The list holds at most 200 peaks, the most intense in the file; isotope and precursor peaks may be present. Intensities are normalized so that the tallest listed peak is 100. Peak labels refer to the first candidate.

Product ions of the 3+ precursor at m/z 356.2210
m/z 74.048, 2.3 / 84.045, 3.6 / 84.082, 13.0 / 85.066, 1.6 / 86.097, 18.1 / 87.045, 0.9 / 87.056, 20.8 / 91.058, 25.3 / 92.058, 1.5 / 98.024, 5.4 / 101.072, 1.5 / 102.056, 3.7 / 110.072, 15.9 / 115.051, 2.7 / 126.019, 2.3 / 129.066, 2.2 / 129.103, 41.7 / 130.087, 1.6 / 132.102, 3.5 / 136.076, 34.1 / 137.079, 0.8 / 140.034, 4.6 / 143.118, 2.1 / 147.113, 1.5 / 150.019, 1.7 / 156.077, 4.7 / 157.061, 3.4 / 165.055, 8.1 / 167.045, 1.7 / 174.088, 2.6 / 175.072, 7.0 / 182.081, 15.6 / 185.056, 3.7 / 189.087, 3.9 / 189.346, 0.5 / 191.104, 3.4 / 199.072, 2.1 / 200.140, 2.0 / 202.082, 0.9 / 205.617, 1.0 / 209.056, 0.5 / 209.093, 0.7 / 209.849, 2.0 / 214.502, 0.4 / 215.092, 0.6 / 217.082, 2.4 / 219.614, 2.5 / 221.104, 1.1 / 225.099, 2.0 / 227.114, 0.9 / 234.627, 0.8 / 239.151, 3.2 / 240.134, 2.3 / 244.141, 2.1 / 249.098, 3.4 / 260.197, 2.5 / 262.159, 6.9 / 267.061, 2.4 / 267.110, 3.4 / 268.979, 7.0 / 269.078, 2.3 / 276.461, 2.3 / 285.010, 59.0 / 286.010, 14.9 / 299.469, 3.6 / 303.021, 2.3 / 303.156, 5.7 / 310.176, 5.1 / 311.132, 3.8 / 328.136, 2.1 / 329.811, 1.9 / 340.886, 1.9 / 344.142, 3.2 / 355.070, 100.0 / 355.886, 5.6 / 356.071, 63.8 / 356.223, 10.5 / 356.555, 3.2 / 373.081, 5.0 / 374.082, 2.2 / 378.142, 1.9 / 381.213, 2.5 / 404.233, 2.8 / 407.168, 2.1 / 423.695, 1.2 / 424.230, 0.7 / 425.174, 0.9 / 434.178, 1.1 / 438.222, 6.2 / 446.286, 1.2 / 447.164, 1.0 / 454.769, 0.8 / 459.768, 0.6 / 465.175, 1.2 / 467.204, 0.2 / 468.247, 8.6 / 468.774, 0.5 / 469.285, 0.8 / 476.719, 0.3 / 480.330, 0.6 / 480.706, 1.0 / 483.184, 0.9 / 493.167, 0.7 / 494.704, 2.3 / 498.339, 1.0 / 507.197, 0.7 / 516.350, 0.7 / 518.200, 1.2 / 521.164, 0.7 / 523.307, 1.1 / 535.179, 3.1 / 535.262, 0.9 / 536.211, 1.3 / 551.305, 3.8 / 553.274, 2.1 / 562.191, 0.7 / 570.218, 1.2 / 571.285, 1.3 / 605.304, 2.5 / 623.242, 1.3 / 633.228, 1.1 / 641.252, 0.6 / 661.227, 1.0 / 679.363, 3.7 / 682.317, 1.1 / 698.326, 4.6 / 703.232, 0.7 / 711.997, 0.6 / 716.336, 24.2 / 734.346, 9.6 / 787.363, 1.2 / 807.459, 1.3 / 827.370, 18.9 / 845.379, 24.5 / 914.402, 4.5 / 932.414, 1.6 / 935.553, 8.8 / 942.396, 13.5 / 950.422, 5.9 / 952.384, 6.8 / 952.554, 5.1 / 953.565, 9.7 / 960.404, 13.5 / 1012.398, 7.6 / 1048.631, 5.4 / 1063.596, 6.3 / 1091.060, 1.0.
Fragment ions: y_1 at 132.102, y_2 at 260.197, y_4 at 516.350, b_2 at 244.141, b_3^2+ at 191.104, b_4 at 438.222, b_4^2+ at 219.614, b_5 at 551.305, b_6 at 679.363, b_7 at 807.459, b_7^2+ at 404.233, b_8 at 935.553, y_4-H2O at 498.339, b_2-NH3 at 227.114, b_8-NH3^2+ at 459.768, a_5 at 523.307, precursor^3+ at 356.223, Q-NH3 immonium at 84.045, K-NH3 immonium at 84.082, L/I immonium at 86.097, Q immonium at 101.072, H immonium at 110.072, precursor^3+ iso1 at 356.555
Ranking:
1. SRHGIQKKL, 90%
Modifications: none
Chemical formula: C46H83N17O12
Precursor mass error: +0.4 ppm
Intensity explained: 13%
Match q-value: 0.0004
Measured neutral mass: 1065.641 Da

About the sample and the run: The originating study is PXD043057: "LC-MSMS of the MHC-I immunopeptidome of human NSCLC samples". Sample: Homo sapiens. Recorded for this sample: material: lung tumor tissue; clinical group: non-small cell lung carcinoma; extract: MHC class I immunoprecipitation (W6/32), eluted peptides. The spectra come from peptides that were not subjected to protease digestion. Analysis was carried out on orbitrap.